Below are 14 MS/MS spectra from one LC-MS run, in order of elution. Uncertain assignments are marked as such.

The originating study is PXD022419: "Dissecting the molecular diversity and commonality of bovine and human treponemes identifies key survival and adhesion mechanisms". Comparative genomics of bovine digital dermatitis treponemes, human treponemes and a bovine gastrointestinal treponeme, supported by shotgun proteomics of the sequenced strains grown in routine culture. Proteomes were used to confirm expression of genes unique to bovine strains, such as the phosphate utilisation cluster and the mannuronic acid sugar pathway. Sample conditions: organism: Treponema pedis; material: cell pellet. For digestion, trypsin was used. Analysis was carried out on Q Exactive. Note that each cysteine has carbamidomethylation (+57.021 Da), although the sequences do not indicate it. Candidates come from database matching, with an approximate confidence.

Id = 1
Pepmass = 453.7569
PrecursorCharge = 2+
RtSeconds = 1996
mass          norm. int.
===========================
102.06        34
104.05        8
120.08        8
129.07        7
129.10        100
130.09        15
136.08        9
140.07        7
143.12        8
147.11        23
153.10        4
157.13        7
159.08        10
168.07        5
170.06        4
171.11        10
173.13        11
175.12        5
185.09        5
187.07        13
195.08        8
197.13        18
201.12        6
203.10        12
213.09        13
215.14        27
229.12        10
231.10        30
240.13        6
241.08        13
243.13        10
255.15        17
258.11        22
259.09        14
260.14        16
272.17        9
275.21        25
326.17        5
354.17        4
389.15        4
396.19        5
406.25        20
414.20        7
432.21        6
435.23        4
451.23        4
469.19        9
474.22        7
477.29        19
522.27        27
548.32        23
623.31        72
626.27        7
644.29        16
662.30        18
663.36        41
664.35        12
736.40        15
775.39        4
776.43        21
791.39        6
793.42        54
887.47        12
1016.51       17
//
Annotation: 136.08 [imm Y]; 143.12 [a2]; 153.10 [b2-H2O]; 171.11 [b2]; 175.12 [y1]; 255.15 [y2-NH3]; 272.17 [y2]; 435.23 [y3]; 522.27 [y4]; 623.31 [y5]; 736.40 [y6]; 793.42 [y7]
ID: LGITSYPR [high, 99%]
PTMs: none | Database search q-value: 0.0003

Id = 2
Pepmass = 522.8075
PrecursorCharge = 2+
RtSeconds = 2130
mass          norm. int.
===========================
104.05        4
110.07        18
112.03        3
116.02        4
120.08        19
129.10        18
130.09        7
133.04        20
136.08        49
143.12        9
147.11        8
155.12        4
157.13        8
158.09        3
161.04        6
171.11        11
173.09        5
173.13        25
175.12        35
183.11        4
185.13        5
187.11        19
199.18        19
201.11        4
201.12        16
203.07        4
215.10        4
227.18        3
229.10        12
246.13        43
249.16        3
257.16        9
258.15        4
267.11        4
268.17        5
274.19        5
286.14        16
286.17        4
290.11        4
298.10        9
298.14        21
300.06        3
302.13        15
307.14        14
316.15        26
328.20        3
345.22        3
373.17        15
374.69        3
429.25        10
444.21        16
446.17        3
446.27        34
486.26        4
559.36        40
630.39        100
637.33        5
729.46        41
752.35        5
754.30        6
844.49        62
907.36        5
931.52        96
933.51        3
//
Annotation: 143.12 [int. VA-CO]; 157.13 [int. AI-CO]; 158.09 [y1-NH3]; 171.11 [int. VA]; 173.09 [int. TA]; 173.13 [a2]; 175.12 [y1]; 183.11 [b2-H2O]; 185.13 [int. AI]; 187.11 [int. DV-CO]; 201.12 [b2]; 203.07 [int. SD]; 215.10 [int. DV]; 257.16 [y2-NH3]; 268.17 [int. AIT-H2O]; 274.19 [y2]; 286.14 [int. DVA]; 286.17 [int. AIT]; 298.14 [b3-H2O]; 302.13 [int. SDV]; 316.15 [b3]; 328.20 [y3-NH3]; 345.22 [y3]; 373.17 [int. SDVA]; 429.25 [y4-NH3]; 446.27 [y4]; 486.26 [b5]; 559.36 [y5]; 630.39 [y6]; 729.46 [y7]; 844.49 [y8]; 931.52 [y9]
ID: ISDVAITAVR [high, 99%]
PTMs: none | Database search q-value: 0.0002

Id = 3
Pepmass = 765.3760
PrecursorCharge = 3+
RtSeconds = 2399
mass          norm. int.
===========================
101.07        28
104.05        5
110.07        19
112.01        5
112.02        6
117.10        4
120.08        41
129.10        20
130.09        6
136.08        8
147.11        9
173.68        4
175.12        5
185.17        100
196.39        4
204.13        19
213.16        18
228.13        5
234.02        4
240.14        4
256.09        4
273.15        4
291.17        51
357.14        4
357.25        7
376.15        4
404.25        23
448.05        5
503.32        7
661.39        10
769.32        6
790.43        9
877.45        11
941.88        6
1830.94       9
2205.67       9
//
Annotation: 101.07 [imm Q]; 104.05 [imm M]; 110.07 [imm H]; 120.08 [imm F]; 129.10 [y1-H2O]; 130.09 [y1-NH3]; 147.11 [y1]; 185.17 [a2]; 204.13 [y2]; 213.16 [b2]; 228.13 [int. VQ]; 273.15 [y3-H2O]; 291.17 [y3]; 404.25 [y4]; 503.32 [y5]; 661.39 [y7]; 790.43 [y8]
ID: LVQGSAQHSSM[+15.9949]GSFAEGTVLSGK [fairly high, 90%]
PTMs: oxidation on M11 | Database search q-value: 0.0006

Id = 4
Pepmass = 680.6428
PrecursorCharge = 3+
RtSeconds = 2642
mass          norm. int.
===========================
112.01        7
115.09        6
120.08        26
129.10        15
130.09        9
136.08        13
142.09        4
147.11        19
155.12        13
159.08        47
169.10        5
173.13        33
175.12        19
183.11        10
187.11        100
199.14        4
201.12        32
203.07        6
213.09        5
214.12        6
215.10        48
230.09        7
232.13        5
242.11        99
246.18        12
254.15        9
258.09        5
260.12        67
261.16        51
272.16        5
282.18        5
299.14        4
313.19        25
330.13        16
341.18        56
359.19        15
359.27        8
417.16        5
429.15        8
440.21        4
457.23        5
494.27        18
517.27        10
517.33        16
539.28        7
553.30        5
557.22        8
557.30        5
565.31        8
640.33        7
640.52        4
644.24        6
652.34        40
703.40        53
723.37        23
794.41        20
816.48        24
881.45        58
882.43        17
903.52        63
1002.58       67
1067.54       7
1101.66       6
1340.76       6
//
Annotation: 120.08 [imm F]; 175.12 [y1]; 187.11 [a2]; 215.10 [b2]; 330.13 [b3]; 417.16 [b4]; 429.15 [int. PCGN]; 494.27 [y4]; 557.22 [int. PCGNQ]; 565.31 [y5]; 644.24 [int. PCGNQS]; 652.34 [y6]; 723.37 [y7]; 794.41 [y8]; 881.45 [y9]; 1067.54 [y11]
ID: DVDSPCGNQSVSAASAAFTR [high, 99%]
PTMs: only the fixed ones | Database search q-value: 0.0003
Likely interfering peptide: SATVVSIGEGTLVK, 2+, precursor 680.89. Ions: 147.11 [y1]; 159.08 [b2]; 246.18 [y2]; 260.12 [b3]; 359.19 [b4]; 359.27 [y3]; 517.33 [y5]; 703.40 [y7]; 816.48 [y8]; 903.52 [y9]; 1002.58 [y10]

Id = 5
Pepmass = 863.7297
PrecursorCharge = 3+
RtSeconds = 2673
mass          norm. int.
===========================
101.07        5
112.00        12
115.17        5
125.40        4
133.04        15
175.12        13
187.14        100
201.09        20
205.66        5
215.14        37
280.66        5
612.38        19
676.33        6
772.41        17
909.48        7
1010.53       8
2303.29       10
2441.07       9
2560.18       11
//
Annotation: 101.07 [imm Q]; 133.04 [imm C(cam)]; 175.12 [y1]; 187.14 [a2]; 201.09 [int. AE]; 215.14 [b2]; 612.38 [y6]; 772.41 [y7]; 909.48 [y8]; 1010.53 [y9]
ID: TIAEADCSLCGQCITHCPVGALR [fairly high, 90%]
PTMs: only the fixed ones | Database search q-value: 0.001

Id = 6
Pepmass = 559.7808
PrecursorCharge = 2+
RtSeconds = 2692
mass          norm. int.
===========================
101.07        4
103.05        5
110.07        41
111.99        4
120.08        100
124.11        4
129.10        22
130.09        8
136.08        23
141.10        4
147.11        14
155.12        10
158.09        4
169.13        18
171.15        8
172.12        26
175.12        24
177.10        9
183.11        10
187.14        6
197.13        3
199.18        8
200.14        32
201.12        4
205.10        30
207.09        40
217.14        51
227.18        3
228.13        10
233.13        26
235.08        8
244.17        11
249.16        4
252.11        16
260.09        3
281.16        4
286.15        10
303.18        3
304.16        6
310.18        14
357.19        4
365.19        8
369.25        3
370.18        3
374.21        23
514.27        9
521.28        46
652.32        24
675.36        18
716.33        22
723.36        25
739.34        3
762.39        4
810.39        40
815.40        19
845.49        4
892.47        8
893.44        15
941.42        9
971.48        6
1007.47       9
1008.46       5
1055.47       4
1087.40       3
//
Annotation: 120.08 [imm F]; 129.10 [y1-H2O]; 130.09 [y1-NH3]; 136.08 [imm Y]; 147.11 [y1]; 177.10 [a2]; 205.10 [b2]; 260.09 [int. SDG]; 304.16 [b3]; 310.18 [y2]; 514.27 [y4]; 716.33 [y6]; 815.40 [y7]; 971.48 [y9]
ID: FGVVSDGFYK [high, 99%]
PTMs: none | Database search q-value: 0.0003
Likely interfering peptide: M[+15.9949]IINHNMSAMFAQR, 3+, precursor 560.60. Ions: 175.12 [y1]; 303.18 [y2]; 374.21 [b3]; 521.28 [y4]; 652.32 [y5]; 723.36 [y6]; 810.39 [y7]; 1055.47 [y9]

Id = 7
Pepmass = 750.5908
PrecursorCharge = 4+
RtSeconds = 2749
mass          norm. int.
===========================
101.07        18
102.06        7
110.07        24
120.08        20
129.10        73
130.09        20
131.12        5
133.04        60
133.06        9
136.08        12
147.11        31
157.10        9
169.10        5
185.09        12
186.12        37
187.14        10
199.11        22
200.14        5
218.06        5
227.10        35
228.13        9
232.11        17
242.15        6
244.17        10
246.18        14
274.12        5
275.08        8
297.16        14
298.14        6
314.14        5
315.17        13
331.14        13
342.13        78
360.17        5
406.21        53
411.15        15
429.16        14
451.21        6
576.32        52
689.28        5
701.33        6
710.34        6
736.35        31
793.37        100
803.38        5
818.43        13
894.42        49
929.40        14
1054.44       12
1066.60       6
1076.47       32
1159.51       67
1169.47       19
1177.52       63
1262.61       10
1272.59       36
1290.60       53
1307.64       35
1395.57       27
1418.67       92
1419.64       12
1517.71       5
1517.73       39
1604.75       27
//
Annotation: 101.07 [imm Q]; 102.06 [imm E]; 110.07 [imm H]; 120.08 [imm F]; 129.10 [y1-H2O]; 130.09 [y1-NH3]; 133.04 [imm C(cam)]; 147.11 [y1]; 157.10 [int. SP-CO]; 169.10 [b2-NH3]; 185.09 [int. SP]; 186.12 [b2]; 199.11 [int. PE-CO]; 200.14 [int. QV-CO]; 218.06 [int. GC]; 227.10 [int. PE]; 228.13 [int. QV]; 242.15 [int. IQ]; 246.18 [y2]; 274.12 [int. LC]; 275.08 [int. GCG]; 297.16 [b3-H2O]; 298.14 [b3-NH3]; 314.14 [int. SPE]; 315.17 [b3]; 331.14 [int. CGL]; 342.13 [int. PED]; 360.17 [y6-NH3++]; 406.21 [y3]; 429.16 [int. SPED]; 576.32 [y5]; 689.28 [y12-H2O++]; 701.33 [b12-NH3++]; 736.35 [y6]; 793.37 [y7]; 894.42 [y8]; 929.40 [b8]; 1054.44 [y9]; 1076.47 [b9]; 1159.51 [b10-H2O]; 1169.47 [y10]; 1177.52 [b10]; 1262.61 [a11]; 1272.59 [b11-H2O]; 1290.60 [b11]; 1395.57 [y12]; 1418.67 [b12]; 1517.73 [b13]; 1604.75 [b14]
ID: GKEFENSHFTIQVSPEDCTGCGLCVK [high, 99%]
PTMs: only the fixed ones | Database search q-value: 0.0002

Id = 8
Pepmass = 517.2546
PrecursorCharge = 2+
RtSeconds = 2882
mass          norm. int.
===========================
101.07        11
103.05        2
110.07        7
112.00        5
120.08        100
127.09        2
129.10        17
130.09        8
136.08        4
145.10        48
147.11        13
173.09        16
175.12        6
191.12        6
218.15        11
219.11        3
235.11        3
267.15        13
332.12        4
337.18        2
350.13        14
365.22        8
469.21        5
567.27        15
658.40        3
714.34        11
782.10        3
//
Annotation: 120.08 [imm F]; 129.10 [y1-H2O]; 130.09 [y1-NH3]; 145.10 [a2]; 147.11 [y1]; 173.09 [b2]; 191.12 [int. AF-CO]; 218.15 [y2]; 219.11 [int. AF]; 235.11 [int. FS]; 332.12 [int. FSD-H2O]; 350.13 [int. FSD]; 365.22 [y3]; 567.27 [y5]; 714.34 [y6]
ID: TAFFSDFAK [high, 99%]
PTMs: none | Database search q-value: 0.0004

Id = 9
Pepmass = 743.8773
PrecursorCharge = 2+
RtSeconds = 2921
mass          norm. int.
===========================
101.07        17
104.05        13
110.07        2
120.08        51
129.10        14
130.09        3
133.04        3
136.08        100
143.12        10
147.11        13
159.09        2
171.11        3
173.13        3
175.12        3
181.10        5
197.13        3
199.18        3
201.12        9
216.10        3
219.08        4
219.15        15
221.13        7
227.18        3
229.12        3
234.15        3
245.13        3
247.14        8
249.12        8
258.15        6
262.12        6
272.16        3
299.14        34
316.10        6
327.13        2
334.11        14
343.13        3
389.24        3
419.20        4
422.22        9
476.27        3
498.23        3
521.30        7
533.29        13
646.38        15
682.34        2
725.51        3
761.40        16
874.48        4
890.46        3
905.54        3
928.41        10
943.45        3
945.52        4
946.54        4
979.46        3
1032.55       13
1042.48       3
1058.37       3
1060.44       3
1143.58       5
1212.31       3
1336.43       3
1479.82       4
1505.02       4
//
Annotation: 101.07 [imm Q]; 129.10 [y1-H2O]; 130.09 [y1-NH3]; 136.08 [imm Y]; 143.12 [int. LG-CO]; 147.11 [y1]; 171.11 [int. LG]; 173.13 [int. SL-CO]; 201.12 [int. SL]; 216.10 [int. QS]; 229.12 [int. ID]; 258.15 [y2-H2O]; 272.16 [int. SAI]; 299.14 [a2]; 327.13 [b2]; 389.24 [y3]; 476.27 [y4]; 533.29 [y5]; 646.38 [y6]; 761.40 [y7]; 874.48 [y8]; 945.52 [y9]; 1032.55 [y10]; 1143.58 [y11-NH3]
ID: YYQSAIDLGSLEK [high, 99%]
PTMs: none | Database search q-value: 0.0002

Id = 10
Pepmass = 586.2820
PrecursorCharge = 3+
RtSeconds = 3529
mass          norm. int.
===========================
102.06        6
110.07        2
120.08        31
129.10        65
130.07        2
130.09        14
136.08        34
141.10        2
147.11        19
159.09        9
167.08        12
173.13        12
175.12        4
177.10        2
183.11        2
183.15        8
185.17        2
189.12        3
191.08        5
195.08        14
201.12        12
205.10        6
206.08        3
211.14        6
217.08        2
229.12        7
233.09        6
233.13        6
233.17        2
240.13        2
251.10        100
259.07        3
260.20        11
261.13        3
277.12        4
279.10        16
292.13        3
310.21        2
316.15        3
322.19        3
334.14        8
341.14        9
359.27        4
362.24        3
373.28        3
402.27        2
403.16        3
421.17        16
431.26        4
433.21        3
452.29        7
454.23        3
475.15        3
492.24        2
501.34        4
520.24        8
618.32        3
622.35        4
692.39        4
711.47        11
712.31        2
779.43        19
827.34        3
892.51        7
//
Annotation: 102.06 [imm E]; 120.08 [imm F]; 175.12 [y1]; 233.13 [a2]; 261.13 [b2]; 310.21 [b3-CH4SO]; 322.19 [y2]; 712.31 [y5]; 827.34 [y6]
ID: M[+15.9949]ILDASAVIDCTEFR [medium, 70%]; alternatively another sequence or form [very low, 30%]

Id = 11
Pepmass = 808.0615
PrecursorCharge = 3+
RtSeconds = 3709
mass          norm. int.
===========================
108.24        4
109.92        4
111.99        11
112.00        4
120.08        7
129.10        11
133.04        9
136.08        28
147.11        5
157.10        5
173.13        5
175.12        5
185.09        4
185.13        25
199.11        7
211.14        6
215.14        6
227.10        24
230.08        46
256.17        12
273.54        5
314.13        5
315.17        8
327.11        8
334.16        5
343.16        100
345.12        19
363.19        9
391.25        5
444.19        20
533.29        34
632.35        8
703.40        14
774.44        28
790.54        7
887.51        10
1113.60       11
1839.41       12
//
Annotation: 129.10 [y1-H2O]; 133.04 [imm C(cam)]; 136.08 [imm Y]; 147.11 [y1]; 157.10 [int. VG]; 185.09 [int. PS]; 185.13 [int. IA]; 199.11 [int. PE-CO]; 211.14 [int. IP]; 227.10 [int. PE]; 230.08 [b2]; 256.17 [int. IAA]; 314.13 [int. SPE]; 315.17 [a3]; 327.11 [int. PSC-H2O]; 343.16 [b3]; 345.12 [int. PSC]; 363.19 [y3]; 444.19 [int. PSCV]; 533.29 [y5]; 703.40 [y7]; 774.44 [y8]; 887.51 [y9]; 1113.60 [y11]
ID: NDIIPSCVYCSPEIAAVGLSEK [fairly high, 90%]
PTMs: only the fixed ones | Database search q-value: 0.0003

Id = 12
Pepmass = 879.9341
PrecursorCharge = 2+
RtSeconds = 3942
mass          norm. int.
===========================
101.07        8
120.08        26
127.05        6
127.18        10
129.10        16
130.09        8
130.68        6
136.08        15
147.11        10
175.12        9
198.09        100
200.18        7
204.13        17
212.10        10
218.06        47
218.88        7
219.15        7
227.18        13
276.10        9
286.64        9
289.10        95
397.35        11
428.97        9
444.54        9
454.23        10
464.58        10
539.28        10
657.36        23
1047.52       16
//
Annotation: 101.07 [imm Q]; 120.08 [imm F]; 129.10 [y1-H2O]; 130.09 [y1-NH3]; 136.08 [imm Y]; 147.11 [y1]; 204.13 [y2]; 218.06 [b2]; 276.10 [int. M[+15.9949]Q]; 289.10 [b3]; 657.36 [y6-CH4SO]
ID: GCALFVNYIM[+15.9949]QELGK [fairly high, 90%]
PTMs: oxidation on M10 | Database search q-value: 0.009

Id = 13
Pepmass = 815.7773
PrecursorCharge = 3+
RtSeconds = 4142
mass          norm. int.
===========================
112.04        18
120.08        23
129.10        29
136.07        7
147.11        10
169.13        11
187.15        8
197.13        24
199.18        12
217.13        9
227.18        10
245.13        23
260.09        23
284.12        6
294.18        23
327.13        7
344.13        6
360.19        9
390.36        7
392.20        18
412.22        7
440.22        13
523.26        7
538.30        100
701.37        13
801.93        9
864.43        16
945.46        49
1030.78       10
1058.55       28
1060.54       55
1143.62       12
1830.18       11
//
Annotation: 120.08 [imm F]; 129.10 [y1-H2O]; 136.07 [imm Y]; 147.11 [y1]; 169.13 [int. PV-CO]; 197.13 [int. PV]; 199.18 [int. II-CO]; 217.13 [int. PF-CO]; 227.18 [int. II]; 245.13 [int. PF]; 284.12 [int. PGE]; 294.18 [y2]; 327.13 [int. YY]; 360.19 [int. PVY]; 392.20 [int. PFF]; 412.22 [int. KPGE]; 440.22 [int. PGEGV]; 523.26 [int. PVYY]; 538.30 [y4]; 701.37 [y5]; 864.43 [y6]; 945.46 [b9]; 1058.55 [b10]; 1060.54 [y8]
ID: EFTKPGEGVIIITPVYYPFFK [fairly high, 90%]
PTMs: none | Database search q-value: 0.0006

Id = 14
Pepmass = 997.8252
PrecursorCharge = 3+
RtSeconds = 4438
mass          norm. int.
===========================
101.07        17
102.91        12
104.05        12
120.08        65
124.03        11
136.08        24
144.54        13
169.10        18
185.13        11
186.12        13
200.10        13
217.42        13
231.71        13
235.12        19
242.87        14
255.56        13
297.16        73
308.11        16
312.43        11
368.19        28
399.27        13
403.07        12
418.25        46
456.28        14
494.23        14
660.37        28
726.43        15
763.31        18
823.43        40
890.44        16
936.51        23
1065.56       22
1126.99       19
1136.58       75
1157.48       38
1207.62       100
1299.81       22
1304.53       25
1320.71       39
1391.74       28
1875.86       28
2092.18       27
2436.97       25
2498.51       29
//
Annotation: 101.07 [imm Q]; 104.05 [imm M]; 120.08 [imm F]; 136.08 [imm Y]; 169.10 [int. PA]; 185.13 [int. AL]; 200.10 [int. AQ]; 235.12 [int. PH]; 297.16 [int. PAQ]; 308.11 [b2]; 418.25 [y4]; 660.37 [y6]; 823.43 [y7]; 936.51 [y8]; 1065.56 [y9]; 1136.58 [y10]; 1157.48 [b9]; 1207.62 [y11]; 1304.53 [b10]; 1320.71 [y12]; 1391.74 [y13]
ID: FCPHLDQMQFPAQALAAELYIESGVR [fairly high, 90%]
PTMs: only the fixed ones | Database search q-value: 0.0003